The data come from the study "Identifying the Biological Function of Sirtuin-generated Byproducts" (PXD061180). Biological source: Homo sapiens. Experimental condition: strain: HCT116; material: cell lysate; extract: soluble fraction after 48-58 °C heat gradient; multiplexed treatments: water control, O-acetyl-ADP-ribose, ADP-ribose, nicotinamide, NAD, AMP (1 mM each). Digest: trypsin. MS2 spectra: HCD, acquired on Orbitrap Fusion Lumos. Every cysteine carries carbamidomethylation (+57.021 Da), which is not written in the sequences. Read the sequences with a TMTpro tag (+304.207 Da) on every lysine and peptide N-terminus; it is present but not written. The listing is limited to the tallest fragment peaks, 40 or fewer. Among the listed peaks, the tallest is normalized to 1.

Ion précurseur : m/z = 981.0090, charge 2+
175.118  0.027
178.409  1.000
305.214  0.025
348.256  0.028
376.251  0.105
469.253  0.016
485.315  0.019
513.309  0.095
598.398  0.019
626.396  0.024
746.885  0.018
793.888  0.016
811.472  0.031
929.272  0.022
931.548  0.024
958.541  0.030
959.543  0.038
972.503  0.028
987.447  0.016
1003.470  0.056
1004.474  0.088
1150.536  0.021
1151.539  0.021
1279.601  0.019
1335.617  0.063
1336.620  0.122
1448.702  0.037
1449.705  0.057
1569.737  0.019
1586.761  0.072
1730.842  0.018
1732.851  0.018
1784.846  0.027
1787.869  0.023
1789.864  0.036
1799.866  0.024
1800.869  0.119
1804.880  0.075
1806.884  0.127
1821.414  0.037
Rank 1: AHLGQFPGHNEFFR, near certain
Modifications: only the fixed ones
Calculated monoisotopic mass: 1960.0029 Da
Intensity explained: 26%
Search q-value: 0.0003
From protein: Cdc42 effector protein 3 (CDC42EP3, Q9UKI2)
Taxon: Homo sapiens
Assigned peaks:
175.118  0.027 y1
178.409  1.000 ?
305.214  0.025 cleaved tag
348.256  0.028 a1
376.251  0.105 b1
469.253  0.016 y3
485.315  0.019 a2
513.309  0.095 b2
598.398  0.019 a3
626.396  0.024 b3
746.885  0.018 b11²⁺
793.888  0.016 ?
811.472  0.031 b5
929.272  0.022 ?
931.548  0.024 ?
958.541  0.030 b6
959.543  0.038 ?
972.503  0.028 ?
987.447  0.016 ?
1003.470  0.056 y8
1004.474  0.088 ?
1150.536  0.021 y9
1151.539  0.021 y9 M+1
1279.601  0.019 ?
1335.617  0.063 y11
1336.620  0.122 ?
1448.702  0.037 y12
1449.705  0.057 y12 M+1
1569.737  0.019 ?
1586.761  0.072 ?
1730.842  0.018 ?
1732.851  0.018 ?
1784.846  0.027 ?
1787.869  0.023 ?
1789.864  0.036 ?
1799.866  0.024 ?
1800.869  0.119 ?
1804.880  0.075 ?
1806.884  0.127 ?
1821.414  0.037 ?